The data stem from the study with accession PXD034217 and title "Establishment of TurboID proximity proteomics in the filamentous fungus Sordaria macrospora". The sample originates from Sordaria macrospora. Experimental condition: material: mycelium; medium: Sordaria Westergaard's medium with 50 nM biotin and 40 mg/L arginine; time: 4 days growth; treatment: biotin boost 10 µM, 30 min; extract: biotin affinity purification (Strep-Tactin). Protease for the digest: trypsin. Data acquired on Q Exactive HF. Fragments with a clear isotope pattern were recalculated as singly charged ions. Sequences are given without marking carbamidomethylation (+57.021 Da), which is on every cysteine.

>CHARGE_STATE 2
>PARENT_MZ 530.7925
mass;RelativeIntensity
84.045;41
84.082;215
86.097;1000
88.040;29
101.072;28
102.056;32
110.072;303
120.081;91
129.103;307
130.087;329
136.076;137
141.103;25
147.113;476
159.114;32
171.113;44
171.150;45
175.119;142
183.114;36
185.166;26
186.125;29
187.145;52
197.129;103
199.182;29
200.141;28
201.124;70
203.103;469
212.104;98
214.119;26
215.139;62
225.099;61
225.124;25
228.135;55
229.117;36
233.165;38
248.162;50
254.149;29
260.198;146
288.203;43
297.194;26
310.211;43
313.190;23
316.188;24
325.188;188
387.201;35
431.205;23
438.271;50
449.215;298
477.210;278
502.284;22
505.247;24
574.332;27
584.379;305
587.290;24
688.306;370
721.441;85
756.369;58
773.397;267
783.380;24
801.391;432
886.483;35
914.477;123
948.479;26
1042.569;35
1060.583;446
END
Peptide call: [Gln->pyro-Glu]-QLDHPNIIK (confidence 0.99)
Elemental formula: C48H77N13O14; Calculated mass: 1059.5713 Da; Matched intensity: 77%; Cleavages seen: 6 of 8; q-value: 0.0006; Protein match: Protein kinase domain-containing protein (SMACR_00176, A0A8S9A4I5)
Annotated peaks: 84.05 is a1+, 84.08 is imm(K-NH3), 86.10 is imm(L/I), 88.04 is imm(D), 101.07 is imm(Q), 110.07 is imm(H), 129.10 is y1-H2O+, 130.09 is y1-NH3+, 147.11 is y1+, 197.13 is a2+, 200.14 is int. NI-CO, 201.12 is int. LD-CO, 212.10 is int. PN, 225.12 is b2+, 228.14 is int. NI, 229.12 is int. LD, 260.20 is y2+, 325.19 is int. PNI, 438.27 is int. PNII, 449.22 is a4+, 477.21 is b4+, 584.38 is y5+, 688.31 is b6+, 721.44 is y6+, 773.40 is a7+, 783.38 is b7-H2O+, 801.39 is b7+, 886.48 is a8+, 914.48 is b8+, 1060.58 is parent+